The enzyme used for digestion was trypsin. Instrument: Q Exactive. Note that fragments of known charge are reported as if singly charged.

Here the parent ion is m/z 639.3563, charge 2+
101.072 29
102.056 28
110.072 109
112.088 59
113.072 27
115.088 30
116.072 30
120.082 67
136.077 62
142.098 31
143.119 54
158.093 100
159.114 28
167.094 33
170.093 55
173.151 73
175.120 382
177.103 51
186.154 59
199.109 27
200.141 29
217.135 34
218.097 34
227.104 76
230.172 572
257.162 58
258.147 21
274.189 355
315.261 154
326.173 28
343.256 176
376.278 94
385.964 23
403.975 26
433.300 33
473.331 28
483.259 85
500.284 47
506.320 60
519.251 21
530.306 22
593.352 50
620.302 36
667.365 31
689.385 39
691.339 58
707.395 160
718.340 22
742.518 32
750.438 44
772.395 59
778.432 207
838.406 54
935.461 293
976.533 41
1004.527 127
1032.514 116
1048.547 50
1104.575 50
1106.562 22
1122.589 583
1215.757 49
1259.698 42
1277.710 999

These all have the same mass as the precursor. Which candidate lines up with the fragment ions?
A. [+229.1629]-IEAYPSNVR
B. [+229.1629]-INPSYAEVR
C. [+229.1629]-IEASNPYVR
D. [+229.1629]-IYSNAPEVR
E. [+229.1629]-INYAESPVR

Pick D, [+229.1629]-IYSNAPEVR.

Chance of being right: 0.99
Fragment assignments:
ion	m/z
E immonium	102.056
R-NH3 immonium	112.088
Y immonium	136.077
y1-NH3	158.093
y1	175.120
cleaved tag	230.172
y2-NH3	257.162
y2	274.189
a1	315.261
internal PEV	326.173
b1	343.256
y4-NH3	483.259
y4	500.284
b2	506.320
b3	593.352
b4-H2O	689.385
b4	707.395
a5	750.438
y7	772.395
b5	778.432
y8	935.461
a7	976.533
b7	1004.527
prec	1277.710